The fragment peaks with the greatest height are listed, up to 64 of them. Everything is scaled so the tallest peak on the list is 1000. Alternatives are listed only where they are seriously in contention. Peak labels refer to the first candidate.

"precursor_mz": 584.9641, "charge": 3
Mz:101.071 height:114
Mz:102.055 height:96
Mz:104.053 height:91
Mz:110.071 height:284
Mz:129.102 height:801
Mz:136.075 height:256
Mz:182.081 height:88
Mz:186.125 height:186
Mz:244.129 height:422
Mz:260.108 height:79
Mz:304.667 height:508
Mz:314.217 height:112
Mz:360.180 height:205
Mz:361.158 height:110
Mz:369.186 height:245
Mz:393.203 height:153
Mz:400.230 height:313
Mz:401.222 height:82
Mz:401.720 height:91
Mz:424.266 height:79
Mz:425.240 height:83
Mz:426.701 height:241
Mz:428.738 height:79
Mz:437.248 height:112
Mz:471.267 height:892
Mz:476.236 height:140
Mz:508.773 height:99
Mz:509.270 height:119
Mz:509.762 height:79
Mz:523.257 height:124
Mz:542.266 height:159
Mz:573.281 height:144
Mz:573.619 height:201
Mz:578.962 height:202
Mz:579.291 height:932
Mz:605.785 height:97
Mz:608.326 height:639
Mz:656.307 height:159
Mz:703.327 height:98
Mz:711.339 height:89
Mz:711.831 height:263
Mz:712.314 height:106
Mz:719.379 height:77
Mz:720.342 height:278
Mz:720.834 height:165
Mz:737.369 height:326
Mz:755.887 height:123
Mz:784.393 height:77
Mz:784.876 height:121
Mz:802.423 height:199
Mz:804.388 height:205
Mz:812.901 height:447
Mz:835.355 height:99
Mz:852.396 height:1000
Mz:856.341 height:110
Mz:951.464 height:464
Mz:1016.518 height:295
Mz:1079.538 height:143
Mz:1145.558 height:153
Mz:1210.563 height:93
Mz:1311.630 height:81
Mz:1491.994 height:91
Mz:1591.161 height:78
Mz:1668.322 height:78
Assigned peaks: 244.129 [y2+]; 400.230 [y3+]; 471.267 [y4+]; 608.326 [y5+]; 304.667 [y5++]; 737.369 [y6+]; 369.186 [y6++]; 852.396 [y7+]; 426.701 [y7++]; 951.464 [y8+]; 476.236 [y8++]; 1210.563 [y10+]; 605.785 [y10++]; 656.307 [y11++]; 720.342 [y12++]; 784.393 [y13++]; 523.257 [y13+++]; 812.901 [y14++]; 542.266 [y14+++]; 186.125 [b2+]; 314.217 [b3+]; 802.423 [b7+]; 401.720 [b7++]; 1016.518 [b9+]; 1145.558 [b10+]; 573.281 [b10++]; 360.180 [y6-H2O++]; 711.339 [y12-H2O++]; 711.831 [y12-NH3++]; 804.388 [y14-NH3++]; 424.266 [b4-H2O+]; 393.203 [b7-NH3++]; 578.962 [precursor-H2O+++]; 579.291 [precursor-NH3+++]; 260.108 [MQ internal]; 101.071 [imm. Q]; 102.055 [imm. E]; 104.053 [imm. M]; 110.071 [imm. H]
Sequence: KGKQTMQVDEHARPQ
Confidence: 99%
PTMs: none
Formula: C72H121N25O24S
Error: -1.8 ppm
Cleavages seen: 12 of 14
Protein match: 3-ketoacyl-CoA thiolase, mitochondrial (ACAA2, P42765)
Protein positions: 212-226
Protein's organism: Homo sapiens

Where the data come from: The biological material was derived from Homo sapiens. The data were collected using HCD fragmentation.